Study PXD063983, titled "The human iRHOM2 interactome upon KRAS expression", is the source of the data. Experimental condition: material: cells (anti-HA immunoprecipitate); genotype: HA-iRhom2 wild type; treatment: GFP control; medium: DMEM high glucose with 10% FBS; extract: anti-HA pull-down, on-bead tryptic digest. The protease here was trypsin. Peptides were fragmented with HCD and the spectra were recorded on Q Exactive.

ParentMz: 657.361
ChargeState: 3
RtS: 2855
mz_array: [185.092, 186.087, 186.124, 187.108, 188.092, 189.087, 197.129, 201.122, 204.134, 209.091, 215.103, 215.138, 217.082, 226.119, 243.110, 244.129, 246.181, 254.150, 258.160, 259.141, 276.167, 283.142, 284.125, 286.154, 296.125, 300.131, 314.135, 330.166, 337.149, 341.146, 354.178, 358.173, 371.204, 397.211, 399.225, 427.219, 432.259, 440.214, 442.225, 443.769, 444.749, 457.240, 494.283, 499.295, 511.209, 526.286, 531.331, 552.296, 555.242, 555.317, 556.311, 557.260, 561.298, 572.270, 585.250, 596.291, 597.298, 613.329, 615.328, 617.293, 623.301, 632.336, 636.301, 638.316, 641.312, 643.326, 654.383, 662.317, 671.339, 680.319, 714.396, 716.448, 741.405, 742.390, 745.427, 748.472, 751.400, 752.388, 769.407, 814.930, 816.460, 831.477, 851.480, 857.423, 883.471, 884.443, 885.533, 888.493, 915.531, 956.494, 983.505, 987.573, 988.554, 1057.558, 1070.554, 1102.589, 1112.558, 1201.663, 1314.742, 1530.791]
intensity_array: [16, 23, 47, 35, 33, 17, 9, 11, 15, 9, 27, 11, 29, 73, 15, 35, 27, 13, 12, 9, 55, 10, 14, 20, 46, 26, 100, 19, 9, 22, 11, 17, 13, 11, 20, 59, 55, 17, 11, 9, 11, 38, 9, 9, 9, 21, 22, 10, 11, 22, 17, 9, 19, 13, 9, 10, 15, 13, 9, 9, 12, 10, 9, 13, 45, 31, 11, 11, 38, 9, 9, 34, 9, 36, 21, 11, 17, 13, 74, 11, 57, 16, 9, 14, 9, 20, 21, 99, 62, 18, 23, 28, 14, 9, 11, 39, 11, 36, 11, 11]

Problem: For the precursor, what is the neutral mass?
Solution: 1969.061 Da, where the mass equals 3 times (m/z − 1.00728).

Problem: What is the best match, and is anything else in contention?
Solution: VDKPSEIVDVGDK(+57.02)VWVK
Confidence: 0.85

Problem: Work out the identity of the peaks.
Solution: int. PSE 314.135, y7 888.493, b7 769.407, int. PSEI 427.219, y3 432.259, int. PSE-H2O 296.125, int. PSEIVD 641.312, y9 1102.589, int. VGDK(+57.02) 457.240, y10 1201.663, a2 187.108, y5 716.448, y8 987.573, y2 246.181, b2 215.103, b9 983.505, y4 531.331, int. PSEIV 526.286, b11-H2O²⁺ 561.298, int. SEI 330.166, int. GDK(+57.02) 358.173, b7-H2O 751.400, y6 831.477, b7-NH3 752.388, b6-H2O 638.316, y11 1314.742, y13 1530.791, y7²⁺ 444.749, y8²⁺ 494.283

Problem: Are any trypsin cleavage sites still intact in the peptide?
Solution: No, none.